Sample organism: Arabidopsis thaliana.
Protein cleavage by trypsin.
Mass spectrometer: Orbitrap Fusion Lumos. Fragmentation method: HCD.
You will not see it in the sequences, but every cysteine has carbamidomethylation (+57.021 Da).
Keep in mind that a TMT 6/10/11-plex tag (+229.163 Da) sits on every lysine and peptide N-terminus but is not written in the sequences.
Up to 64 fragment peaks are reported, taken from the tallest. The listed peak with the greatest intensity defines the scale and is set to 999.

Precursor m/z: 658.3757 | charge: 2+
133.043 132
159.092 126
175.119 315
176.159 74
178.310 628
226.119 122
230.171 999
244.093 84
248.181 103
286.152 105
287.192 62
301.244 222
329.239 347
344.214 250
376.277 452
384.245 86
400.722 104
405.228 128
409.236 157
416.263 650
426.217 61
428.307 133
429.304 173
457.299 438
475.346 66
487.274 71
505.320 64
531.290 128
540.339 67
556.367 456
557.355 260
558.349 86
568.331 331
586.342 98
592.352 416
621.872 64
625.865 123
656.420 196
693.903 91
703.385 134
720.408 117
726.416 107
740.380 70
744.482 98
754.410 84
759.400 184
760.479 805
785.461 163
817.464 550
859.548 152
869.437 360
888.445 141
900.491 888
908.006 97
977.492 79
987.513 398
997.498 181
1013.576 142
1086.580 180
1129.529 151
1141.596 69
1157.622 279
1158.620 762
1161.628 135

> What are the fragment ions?
175.119 = y1, 230.171 = cleaved tag, 286.152 = y2-NH3, 301.244 = a1, 329.239 = b1, 416.263 = y3, 428.307 = b2, 531.290 = y4, 557.355 = b3, 656.420 = b4, 759.400 = y6, 785.461 = b5, 888.445 = y7, 900.491 = b6, 987.513 = y8, 1013.576 = b7

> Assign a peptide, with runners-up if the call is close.
VVEVEDIQR, very strong

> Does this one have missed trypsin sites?
No, none.

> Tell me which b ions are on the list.
b1, b2, b3, b4, b5, b6 and b7.

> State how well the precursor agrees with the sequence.
+1.7 ppm, based on a calculated m/z of 658.3746.